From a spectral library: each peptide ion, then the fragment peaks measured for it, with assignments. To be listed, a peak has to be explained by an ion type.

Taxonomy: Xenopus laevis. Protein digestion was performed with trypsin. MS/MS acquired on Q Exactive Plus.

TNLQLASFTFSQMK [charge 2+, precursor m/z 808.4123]
[129.102, 10] "y1-H2O"
[130.086, 8] "y1-NH3"
[216.097, 100] "b2"
[242.151, 9] "internal-LQ"
[278.154, 8] "y2"
[329.183, 34] "b3"
[457.237, 8] "b4"
[493.242, 22] "y4"
[640.311, 10] "y5"
[741.361, 12] "y6"
[975.462, 41] "y8"
[1046.493, 48] "y9"
[1159.582, 25] "y10"
[1270.613, 9] "y11-NH3"
Certainty: secure, 99%

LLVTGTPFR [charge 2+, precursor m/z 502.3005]
[70.066, 9] "imm P"
[72.082, 30] "imm V"
[74.061, 5] "imm T"
[86.097, 100] "imm L/I"
[120.081, 18] "imm F"
[173.128, 6] "internal-VT-CO"
[175.119, 14] "y1"
[199.181, 67] "a2"
[201.124, 8] "internal-VT"
[227.175, 42] "b2"
[402.214, 12] "y3-NH3"
[419.239, 7] "y3"
[577.309, 18] "y5"
[660.345, 3] "y6-H2O"
[678.357, 45] "y6"
[759.415, 5] "y7-H2O"
[777.423, 43] "y7"
[890.515, 3] "y8"
Certainty: secure, 99%

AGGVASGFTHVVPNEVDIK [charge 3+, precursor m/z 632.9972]
[147.112, 46] "y1"
[157.097, 16] "internal-GV"
[186.087, 50] "b3"
[212.102, 10] "internal-PN"
[257.160, 100] "a4"
[260.198, 59] "y2"
[285.154, 15] "b4"
[341.142, 12] "internal-PNE"
[440.211, 9] "internal-VPNE"
[555.242, 28] "internal-PNEVD"
[629.302, 11] "b8-H2O"
[700.342, 32] "y6-NH3"
[771.409, 12] "y14^2+"
[806.924, 51] "y15^2+"
[814.430, 72] "y7"
[913.496, 43] "y8"
[1012.559, 13] "y9"
[1149.620, 12] "y10"
Certainty: secure, 99%

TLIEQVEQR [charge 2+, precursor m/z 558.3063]
[86.097, 45] "imm L/I"
[101.071, 8] "imm Q"
[102.055, 2] "imm E"
[175.118, 11] "y1"
[187.144, 100] "a2"
[199.180, 5] "internal-LI-CO"
[215.138, 62] "b2"
[227.174, 3] "internal-LI"
[240.097, 3] "internal-EQ-H2O"
[243.133, 8] "internal-IE"
[258.108, 3] "internal-EQ"
[286.149, 4] "y2-NH3"
[303.177, 14] "y2"
[321.171, 4] "y5-H2O^2+"
[328.222, 4] "b3"
[371.192, 3] "internal-IEQ"
[415.190, 1] "y3-NH3"
[432.217, 9] "y3"
[531.287, 13] "y4"
[641.334, 4] "y5-H2O"
[659.345, 22] "y5"
[770.380, 7] "y6-H2O"
[788.388, 48] "y6"
[884.446, 2] "y7-NH3"
[901.471, 48] "y7"
Certainty: secure, 99%

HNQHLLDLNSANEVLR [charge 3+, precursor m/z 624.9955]
[175.119, 21] "y1"
[252.108, 8] "b2"
[259.117, 37] "b4^2+"
[288.203, 7] "y2"
[315.659, 49] "b5^2+"
[362.157, 8] "b3-H2O"
[372.201, 10] "b6^2+"
[380.167, 10] "b3"
[387.270, 11] "y3"
[429.714, 100] "b7^2+"
[486.260, 7] "b8^2+"
[489.232, 11] "a4"
[516.312, 8] "y4"
[517.227, 59] "b4"
[543.276, 10] "b9^2+"
[630.351, 24] "y5"
[701.393, 28] "y6"
[743.393, 7] "b6"
[788.426, 42] "y7"
[858.422, 17] "b7"
[885.446, 12] "y8-NH3"
[902.469, 39] "y8"
[1015.556, 14] "y9"
[1113.562, 9] "y10-NH3"
[1130.582, 21] "y10"
[1243.660, 12] "y11"
Certainty: secure, 99%

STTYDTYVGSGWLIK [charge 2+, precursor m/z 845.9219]
[129.102, 15] "y1-H2O"
[136.076, 49] "imm Y"
[147.113, 35] "y1"
[159.091, 20] "imm W"
[161.092, 16] "a2"
[171.076, 32] "b2-H2O"
[189.087, 10] "b2"
[237.123, 70] "internal-TY-CO"
[247.107, 11] "internal-TY-H2O"
[260.197, 19] "y2"
[265.117, 19] "internal-TY"
[272.123, 92] "b3-H2O"
[362.133, 14] "internal-TYD-H2O"
[373.283, 16] "y3"
[380.145, 34] "internal-TYD"
[435.187, 11] "b4-H2O"
[703.414, 12] "y6"
[760.437, 100] "y7"
[859.507, 67] "y8"
[1022.574, 36] "y9"
[1123.608, 40] "y10"
[1238.640, 58] "y11"
[1401.694, 20] "y12"
Certainty: secure, 99%